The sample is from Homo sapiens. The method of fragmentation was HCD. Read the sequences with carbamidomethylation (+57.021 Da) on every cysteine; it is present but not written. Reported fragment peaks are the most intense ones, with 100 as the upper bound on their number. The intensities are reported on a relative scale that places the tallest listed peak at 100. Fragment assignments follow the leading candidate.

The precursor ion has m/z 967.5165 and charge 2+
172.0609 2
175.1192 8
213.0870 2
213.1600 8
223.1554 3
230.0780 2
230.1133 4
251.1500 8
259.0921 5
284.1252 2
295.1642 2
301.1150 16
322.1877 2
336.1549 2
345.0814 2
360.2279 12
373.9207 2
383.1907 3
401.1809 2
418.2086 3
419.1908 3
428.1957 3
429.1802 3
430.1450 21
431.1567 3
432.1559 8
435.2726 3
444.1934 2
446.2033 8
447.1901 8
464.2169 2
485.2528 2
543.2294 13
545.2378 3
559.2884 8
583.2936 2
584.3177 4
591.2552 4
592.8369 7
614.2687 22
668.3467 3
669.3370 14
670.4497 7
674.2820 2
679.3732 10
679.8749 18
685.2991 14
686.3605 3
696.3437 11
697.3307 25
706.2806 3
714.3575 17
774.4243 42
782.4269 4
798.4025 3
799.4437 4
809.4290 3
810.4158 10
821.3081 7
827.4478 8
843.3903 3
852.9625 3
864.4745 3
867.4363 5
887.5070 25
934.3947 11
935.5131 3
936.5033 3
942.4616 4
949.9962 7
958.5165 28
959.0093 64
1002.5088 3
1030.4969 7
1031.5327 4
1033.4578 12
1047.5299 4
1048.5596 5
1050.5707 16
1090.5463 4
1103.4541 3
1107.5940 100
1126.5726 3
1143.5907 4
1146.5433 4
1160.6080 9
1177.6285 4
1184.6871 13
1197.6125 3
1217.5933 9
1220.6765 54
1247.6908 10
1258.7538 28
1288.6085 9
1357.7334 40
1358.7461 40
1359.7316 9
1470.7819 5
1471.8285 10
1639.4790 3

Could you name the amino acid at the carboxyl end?
Arginine, written R.

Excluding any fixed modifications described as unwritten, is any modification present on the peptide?
No modification to report.

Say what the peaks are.
y9 1107.5940; precursor-NH3 2+ 959.0093; y10 1220.6765; y6 774.4243; y11 isotope 1358.7461; y11 1357.7334; precursor-H2O 2+ 958.5165; y7 887.5070; b6-NH3 697.3307; b6 714.3575; y8 1050.5707; b6-H2O 696.3437; y11 2+ 679.3732; b7-NH3 810.4158; b10 1160.6080; b5-H2O 559.2884; b4-H2O 446.2033; b4-NH3 447.1901; int LH 251.1500; b7 827.4478; y1 175.1192; b9-NH3 1030.4969; b8-NH3 867.4363; b9 1047.5299; b10-NH3 1143.5907; b2 230.1133; a7 799.4437; int LH-CO 223.1554; b7-H2O 809.4290; y14 2+ 852.9625; y3 435.2726; b12 2+ 686.3605; int SFLH 485.2528; y2 322.1877; b4 464.2169; int TSF 336.1549; b2-NH3 213.0870

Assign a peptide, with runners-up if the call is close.
QTSFLHLGYLPNQLFR
Posterior probability: 99%
Lower-ranked matches: none in contention

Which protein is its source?
ATP-dependent RNA helicase DDX1 (DDX1, Q92499), residues 723 to 738.